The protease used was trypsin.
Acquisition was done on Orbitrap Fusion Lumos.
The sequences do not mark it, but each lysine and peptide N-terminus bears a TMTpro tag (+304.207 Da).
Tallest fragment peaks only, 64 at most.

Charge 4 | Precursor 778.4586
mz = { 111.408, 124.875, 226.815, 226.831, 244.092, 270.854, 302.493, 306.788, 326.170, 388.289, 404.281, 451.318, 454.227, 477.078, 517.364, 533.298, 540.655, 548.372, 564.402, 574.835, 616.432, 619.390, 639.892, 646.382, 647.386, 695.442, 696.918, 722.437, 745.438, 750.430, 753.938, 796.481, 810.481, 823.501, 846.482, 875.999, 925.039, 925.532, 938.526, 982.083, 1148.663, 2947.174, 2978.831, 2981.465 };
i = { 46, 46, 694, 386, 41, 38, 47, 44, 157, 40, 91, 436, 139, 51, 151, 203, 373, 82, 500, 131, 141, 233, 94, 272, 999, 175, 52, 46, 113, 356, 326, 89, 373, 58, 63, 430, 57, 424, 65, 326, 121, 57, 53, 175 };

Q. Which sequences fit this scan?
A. VLVN[Deamidated]DKGGNLMVLPLDQMLK
Probability: 0.98
Lower-ranked matches: none

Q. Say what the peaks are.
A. 244.092 internal-DQ, 326.170 internal-PLD, 404.281 b(1), 451.318 y(1), 454.227 internal-PLDQ, 517.364 b(2), 564.402 y(2), 574.835 y(7)++, 616.432 b(3), 639.892 b(6)++, 695.442 y(3), 696.918 b(8)++, 753.938 b(9)++, 810.481 b(10)++, 823.501 y(4), 846.482 b(5), 875.999 b(11)++, 925.532 b(12)++, 938.526 y(5), 982.083 b(13)++, 1148.663 y(7)

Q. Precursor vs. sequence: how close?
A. The computed m/z is 778.4589; the error is therefore -0.4 ppm.